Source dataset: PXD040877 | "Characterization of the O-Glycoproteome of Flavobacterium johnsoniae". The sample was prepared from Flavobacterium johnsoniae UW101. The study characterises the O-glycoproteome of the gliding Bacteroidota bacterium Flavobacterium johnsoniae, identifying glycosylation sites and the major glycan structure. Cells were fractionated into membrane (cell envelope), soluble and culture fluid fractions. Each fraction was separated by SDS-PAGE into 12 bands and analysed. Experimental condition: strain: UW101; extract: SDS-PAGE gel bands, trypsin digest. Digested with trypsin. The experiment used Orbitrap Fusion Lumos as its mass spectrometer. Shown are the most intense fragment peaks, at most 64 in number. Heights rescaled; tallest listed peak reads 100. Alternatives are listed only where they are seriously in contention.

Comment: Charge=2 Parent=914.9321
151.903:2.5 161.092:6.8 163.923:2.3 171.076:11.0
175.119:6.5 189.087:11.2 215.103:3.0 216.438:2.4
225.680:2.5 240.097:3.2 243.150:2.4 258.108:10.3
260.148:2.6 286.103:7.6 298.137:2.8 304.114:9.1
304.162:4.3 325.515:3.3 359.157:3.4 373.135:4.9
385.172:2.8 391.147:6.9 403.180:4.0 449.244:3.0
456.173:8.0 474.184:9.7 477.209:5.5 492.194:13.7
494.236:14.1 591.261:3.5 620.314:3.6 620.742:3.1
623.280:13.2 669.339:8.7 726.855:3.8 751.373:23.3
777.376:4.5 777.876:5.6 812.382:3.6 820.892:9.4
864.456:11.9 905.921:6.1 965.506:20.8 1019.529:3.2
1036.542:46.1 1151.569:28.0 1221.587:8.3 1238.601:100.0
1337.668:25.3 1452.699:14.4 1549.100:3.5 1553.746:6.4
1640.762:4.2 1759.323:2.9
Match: TSSTDVSDATIKEW[+3.9949]ER
Conf.: probable, 90%
Mods: oxidation to kynurenine on W14
Molecular formula: C75H121N21O32
Theoretical neutral mass: 1827.8487 Da
Precursor error: +0.5 ppm
Matched intensity: 87%
Bonds covered: 14 of 15
Protein match: UspA domain protein (Fjoh_2708, A5FGE1)
Observed mass: 1827.850 Da
Order not fixed by the main ion series: T1-S2
Identified fragments:
161.092  a2+
171.076  b2-H2O+
175.119  y1+
189.087  b2+
215.103  int(DV)
258.108  b3-H2O+
286.103  int(STD-H2O)
304.114  int(STD)
304.162  y2+
359.157  b4-H2O+
391.147  int(SSTD)
403.180  int(STDV)
474.184  b5-H2O+
477.209  y3-NH3+
492.194  b5+
494.236  y3+
591.261  b6+
623.280  y4+
669.339  y11++
726.855  y12++
751.373  y5+
777.376  y13++
777.876  y13++ isotope
812.382  y14-NH3++
820.892  y14++
864.456  y6+
905.921  precursor-H2O++
965.506  y7+
1036.542  y8+
1151.569  y9+
1238.601  y10+
1337.668  y11+
1452.699  y12+
1553.746  y13+
1640.762  y14+